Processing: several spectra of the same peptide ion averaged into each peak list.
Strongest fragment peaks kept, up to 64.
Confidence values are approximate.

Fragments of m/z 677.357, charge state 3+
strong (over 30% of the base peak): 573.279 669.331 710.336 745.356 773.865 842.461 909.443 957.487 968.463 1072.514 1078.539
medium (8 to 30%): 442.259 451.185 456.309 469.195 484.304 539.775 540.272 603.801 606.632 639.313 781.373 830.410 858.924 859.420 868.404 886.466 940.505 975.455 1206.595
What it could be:
1. IVTGLGPDAGAPLSAHPDVDK | 99%
Chemical formula: C89H144N24O30 | Explained intensity: 67% | Cleavages seen: 12 of 20
Labelled peaks: 773.87 = y16^2+; 1078.54 = y10; 745.36 = y15^2+; 909.44 = y19^2+; 573.28 = y5; 710.34 = y6; 639.31 = y13^2+; 606.63 = y19^3+; 859.42 = y18^2+ iso1; 540.27 = y10^2+ iso1; 868.40 = y8; 539.78 = y10^2+; 830.41 = y17^2+; 484.30 = b5; 456.31 = a5; 1206.60 = y12; 781.37 = y7; 858.92 = y18^2+; 603.80 = y12^2+

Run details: This one is from Zea mays. The spectra were recorded with CID fragmentation.